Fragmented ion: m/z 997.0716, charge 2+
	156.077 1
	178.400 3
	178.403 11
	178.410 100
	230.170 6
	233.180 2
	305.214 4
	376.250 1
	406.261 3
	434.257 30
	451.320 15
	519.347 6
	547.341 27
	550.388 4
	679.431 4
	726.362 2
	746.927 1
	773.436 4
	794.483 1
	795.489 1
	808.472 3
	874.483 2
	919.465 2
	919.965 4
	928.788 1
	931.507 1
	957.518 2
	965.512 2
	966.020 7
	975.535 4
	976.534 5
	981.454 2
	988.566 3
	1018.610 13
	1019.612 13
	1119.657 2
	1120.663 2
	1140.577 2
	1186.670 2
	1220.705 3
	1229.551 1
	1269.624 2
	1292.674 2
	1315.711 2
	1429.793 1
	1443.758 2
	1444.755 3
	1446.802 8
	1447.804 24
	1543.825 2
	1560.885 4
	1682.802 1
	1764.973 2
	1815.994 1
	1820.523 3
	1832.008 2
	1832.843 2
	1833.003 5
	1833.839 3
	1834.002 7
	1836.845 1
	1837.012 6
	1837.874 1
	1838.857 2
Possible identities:
  (+304.21)-EIPETTPIEEVK(+304.21) (confidence 0.99)
Mods: a TMTpro tag on the N-terminus and a TMTpro tag on K12; Molecular formula: C77[13C]14H151N15[15N]4O29; Calculated monoisotopic mass: 1992.1276 Da; Explained intensity: 40%; Cleavages seen: 9 of 11; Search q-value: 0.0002; Source protein: La-related protein 4 (LARP4, Q71RC2); Residues: 205-216; Stretches of unproven order: P3-E4, P7-I8
Identified fragments:
m/z 451.320: y1
m/z 550.388: y2
m/z 679.431: y3
m/z 808.472: y4
m/z 1018.610: y6
m/z 1119.657: y7
m/z 1220.705: y8
m/z 1446.802: y10
m/z 434.257: b1
m/z 547.341: b2
m/z 773.436: b4
m/z 874.483: b5
m/z 975.535: b6
m/z 1443.758: b10
m/z 957.518: b6-H2O
m/z 406.261: a1
m/z 519.347: a2
m/z 988.566: precursor-NH3++
m/z 305.214: cleaved tag
m/z 1019.612: y6 isotope
m/z 1120.663: y7 isotope

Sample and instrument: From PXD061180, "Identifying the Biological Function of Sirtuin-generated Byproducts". Sampled organism(s): Homo sapiens. Sample details: strain: HCT116; material: cell lysate; extract: soluble fraction after 48-58 °C heat gradient; multiplexed treatments: water control, O-acetyl-ADP-ribose, ADP-ribose, nicotinamide, NAD, AMP (1 mM each). For digestion, trypsin was used. Instrument: Orbitrap Fusion Lumos (fragmentation by HCD).